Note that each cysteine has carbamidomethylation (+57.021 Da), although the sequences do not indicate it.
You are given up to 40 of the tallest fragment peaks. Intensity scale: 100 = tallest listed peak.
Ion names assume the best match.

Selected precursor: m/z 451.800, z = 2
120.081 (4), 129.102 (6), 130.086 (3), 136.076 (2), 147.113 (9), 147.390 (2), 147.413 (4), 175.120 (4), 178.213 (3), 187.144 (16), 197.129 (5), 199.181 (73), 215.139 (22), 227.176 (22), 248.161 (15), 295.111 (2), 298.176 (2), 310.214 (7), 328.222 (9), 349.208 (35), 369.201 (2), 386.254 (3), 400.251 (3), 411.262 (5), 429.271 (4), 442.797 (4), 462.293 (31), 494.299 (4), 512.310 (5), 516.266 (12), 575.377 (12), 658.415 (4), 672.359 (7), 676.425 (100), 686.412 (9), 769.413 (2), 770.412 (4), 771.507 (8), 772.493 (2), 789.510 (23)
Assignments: 147.113: y1 +K | 248.161: y2 +T | 349.208: y3 +T | 462.293: y4 +I | 575.377: y5 +I | 676.425: y6 +T | 789.510: y7 +L | 227.176: b2 +LL | 328.222: b3 +T | 129.102: y1-H2O | 130.086: y1-NH3 | 658.415: y6-H2O | 386.254: y7-H2O++ | 310.214: b3-H2O | 199.181: a2 | 442.797: precursor-H2O++ | 187.144: int LT-CO | 197.129: int LT-H2O | 215.139: int LT | 429.271: int TIIT
Top hit: LLTIITTK
Probability: 99%
Mods: none; Backbone bonds with an ion: 7 of 7; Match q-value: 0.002; Observed mass: 901.585 Da; Residues whose order the peaks leave open: none

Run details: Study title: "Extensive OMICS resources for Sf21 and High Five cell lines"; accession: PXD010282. Species listed for the study: Spodoptera frugiperda and Trichoplusia ni. Recorded for this sample: strain: High Five; material: cells; extract: tryptic peptides, high pH reversed-phase prefractionated; method: MaxQuant Andromeda peak list, HCD FTMS. Proteolysis: trypsin. Where isotope peaks gave a fragment's charge, it was converted to its singly charged m/z.